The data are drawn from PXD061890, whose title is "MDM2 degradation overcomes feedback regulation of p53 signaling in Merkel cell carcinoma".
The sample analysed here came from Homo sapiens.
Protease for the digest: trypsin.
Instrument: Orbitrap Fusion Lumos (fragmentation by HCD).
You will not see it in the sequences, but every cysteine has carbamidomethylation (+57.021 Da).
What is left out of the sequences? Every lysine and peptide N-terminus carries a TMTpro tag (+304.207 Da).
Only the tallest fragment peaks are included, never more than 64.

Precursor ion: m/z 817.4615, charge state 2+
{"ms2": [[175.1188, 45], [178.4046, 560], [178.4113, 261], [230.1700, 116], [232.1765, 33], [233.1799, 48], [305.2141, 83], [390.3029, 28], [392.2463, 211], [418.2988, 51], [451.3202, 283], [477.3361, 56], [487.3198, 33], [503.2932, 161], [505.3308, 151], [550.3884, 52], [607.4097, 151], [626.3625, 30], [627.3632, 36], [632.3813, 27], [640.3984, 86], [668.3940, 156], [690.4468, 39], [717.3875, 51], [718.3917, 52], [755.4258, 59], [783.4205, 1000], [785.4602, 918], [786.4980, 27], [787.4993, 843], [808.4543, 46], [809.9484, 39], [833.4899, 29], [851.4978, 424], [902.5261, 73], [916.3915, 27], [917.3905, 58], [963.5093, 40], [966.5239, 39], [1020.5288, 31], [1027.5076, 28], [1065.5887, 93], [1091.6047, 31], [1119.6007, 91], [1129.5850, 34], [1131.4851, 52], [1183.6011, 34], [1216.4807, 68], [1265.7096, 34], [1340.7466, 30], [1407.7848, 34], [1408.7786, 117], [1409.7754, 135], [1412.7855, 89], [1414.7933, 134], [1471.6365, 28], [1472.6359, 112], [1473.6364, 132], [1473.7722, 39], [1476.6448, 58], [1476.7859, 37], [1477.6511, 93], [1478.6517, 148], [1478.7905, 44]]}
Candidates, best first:
1) SIYDPM[Oxidation]GVK - 0.99
Molecular formula: C61[13C]14H122N12[15N]4O21S
Calculated mass: 1632.9042 Da
Matched intensity: 62%
Cleavages seen: 7 of 8
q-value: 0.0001
Source protein: Protein TASOR (TASOR, Q9UK61)
Order not shown by the fragments: P5-M6
Annotation: 783.4205 [b(4)], 785.4602 [parent-64^2+], 787.4993 [y(5)-64], 851.4978 [y(5)], 451.3202 [y(1)], 392.2463 [b(1)], 668.3940 [b(3)], 505.3308 [b(2)], 607.4097 [y(3)], 1065.5887 [y(7)-64], 1119.6007 [b(8)-64], 640.3984 [a(3)], 305.2141 [intact tag], 902.5261 [y(6)-64], 755.4258 [a(4)], 477.3361 [a(2)], 550.3884 [y(2)], 808.4543 [parent-18^2+], 963.5093 [b(6)-64], 966.5239 [y(6)], 690.4468 [y(4)-64], 1129.5850 [y(7)], 1183.6011 [b(8)], 487.3198 [b(2)-18], 1020.5288 [b(7)-64], 1027.5076 [b(6)]